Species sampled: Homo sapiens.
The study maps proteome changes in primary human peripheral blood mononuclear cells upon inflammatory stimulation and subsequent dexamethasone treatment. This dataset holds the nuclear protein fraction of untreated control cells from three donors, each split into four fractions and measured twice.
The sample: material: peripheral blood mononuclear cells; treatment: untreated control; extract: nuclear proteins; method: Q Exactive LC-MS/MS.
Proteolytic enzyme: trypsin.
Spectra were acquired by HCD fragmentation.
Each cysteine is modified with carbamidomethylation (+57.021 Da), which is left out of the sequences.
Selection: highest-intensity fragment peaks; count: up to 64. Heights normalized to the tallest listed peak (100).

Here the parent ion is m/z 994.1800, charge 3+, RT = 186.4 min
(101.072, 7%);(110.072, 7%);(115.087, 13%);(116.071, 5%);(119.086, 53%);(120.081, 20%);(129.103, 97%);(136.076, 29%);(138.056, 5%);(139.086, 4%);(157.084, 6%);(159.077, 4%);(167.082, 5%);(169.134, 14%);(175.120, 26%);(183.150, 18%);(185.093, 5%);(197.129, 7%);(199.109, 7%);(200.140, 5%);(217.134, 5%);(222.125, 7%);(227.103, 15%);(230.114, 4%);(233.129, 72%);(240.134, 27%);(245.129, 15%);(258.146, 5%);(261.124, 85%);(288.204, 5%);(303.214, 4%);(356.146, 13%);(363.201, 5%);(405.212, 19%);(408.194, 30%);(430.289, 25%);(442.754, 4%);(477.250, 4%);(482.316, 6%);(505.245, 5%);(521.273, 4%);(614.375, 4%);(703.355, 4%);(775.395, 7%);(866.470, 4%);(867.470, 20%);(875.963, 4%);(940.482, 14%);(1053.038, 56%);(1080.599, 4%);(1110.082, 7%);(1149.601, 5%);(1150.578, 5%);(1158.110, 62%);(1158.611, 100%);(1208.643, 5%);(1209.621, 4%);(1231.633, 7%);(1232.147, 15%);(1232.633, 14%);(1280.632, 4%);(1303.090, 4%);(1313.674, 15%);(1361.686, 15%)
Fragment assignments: y(1) at 175.120, y(3) at 430.289, y(7)^2 at 442.754, y(14)^2 at 875.963, y(15)^2 at 940.482, y(18)^2 at 1110.082, y(19)^2 at 1158.611, y(20)^2 at 1232.147, y(21)^2 at 1313.674, b(2) at 258.146, y(7)-NH3 at 867.470, y(9)-NH3 at 1080.599, y(10)-H2O at 1208.643, y(10)-NH3 at 1209.621, y(19)-H2O^2 at 1149.601, b(2)-H2O at 240.134, int. PEE at 356.146, int. PYF at 408.194, int. PYFP at 505.245, imm. F at 120.081, imm. Y at 136.076
Candidates, best first: {"EKPYFPIPEEYTFIQ(+0.98)NVPLEDRVR": "uncertain", "EKPYFPIPEEYTFIQN(+0.98)VPLEDRVR": "outside chance", "EKPYFPIPEEYTFIQNVPLEDRVR with an M+1 precursor": "outside chance"}
Source protein: Heterogeneous nuclear ribonucleoprotein U (HNRNPU, Q00839)
Protein's organism: Homo sapiens
Measured neutral mass: 2979.518 Da